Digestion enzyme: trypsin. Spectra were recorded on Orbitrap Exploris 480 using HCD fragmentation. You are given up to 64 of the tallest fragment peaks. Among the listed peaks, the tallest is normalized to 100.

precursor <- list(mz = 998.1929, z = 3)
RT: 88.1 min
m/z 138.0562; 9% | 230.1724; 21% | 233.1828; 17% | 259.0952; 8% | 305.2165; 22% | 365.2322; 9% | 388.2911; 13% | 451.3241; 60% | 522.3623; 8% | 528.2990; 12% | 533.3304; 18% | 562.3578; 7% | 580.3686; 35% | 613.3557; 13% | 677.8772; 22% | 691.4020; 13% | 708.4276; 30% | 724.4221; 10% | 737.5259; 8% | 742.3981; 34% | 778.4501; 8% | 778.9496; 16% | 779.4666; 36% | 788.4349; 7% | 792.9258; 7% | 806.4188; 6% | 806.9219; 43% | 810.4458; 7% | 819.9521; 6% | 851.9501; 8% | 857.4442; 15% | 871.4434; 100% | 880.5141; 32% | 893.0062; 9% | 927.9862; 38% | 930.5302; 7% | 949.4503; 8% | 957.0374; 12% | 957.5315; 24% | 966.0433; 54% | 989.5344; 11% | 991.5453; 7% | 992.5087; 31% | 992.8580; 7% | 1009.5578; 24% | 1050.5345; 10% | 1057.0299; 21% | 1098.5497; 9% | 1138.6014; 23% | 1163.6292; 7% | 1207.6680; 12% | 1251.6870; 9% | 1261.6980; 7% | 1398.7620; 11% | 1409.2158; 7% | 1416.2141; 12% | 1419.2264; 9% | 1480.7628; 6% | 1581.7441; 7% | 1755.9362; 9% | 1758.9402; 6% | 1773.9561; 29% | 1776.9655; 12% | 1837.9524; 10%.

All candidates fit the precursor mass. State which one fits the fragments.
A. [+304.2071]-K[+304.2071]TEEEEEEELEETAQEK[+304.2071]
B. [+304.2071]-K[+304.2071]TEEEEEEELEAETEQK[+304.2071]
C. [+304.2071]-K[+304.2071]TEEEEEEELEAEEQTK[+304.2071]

Candidate A, [+304.2071]-K[+304.2071]TEEEEEEELEETAQEK[+304.2071].

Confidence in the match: 99%
What each peak is: [(871.4434, "b9^2+"), (451.3241, "y1"), (806.9219, "b8^2+"), (927.9862, "b10^2+"), (779.4666, "y4"), (580.3686, "y2"), (742.3981, "b7^2+"), (880.5141, "y5"), (992.5087, "b11^2+"), (708.4276, "y3"), (1009.5578, "y6"), (1138.6014, "y7"), (305.2165, "whole tag"), (677.8772, "b6^2+"), (1057.0299, "b12^2+"), (613.3557, "b5^2+"), (691.4020, "y3-NH3"), (1837.9524, "b10-NH3"), (1098.5497, "b13-H2O^2+"), (1251.6870, "y8"), (259.0952, "int(EE)"), (737.5259, "b1"), (991.5453, "y6-H2O"), (562.3578, "y2-H2O")]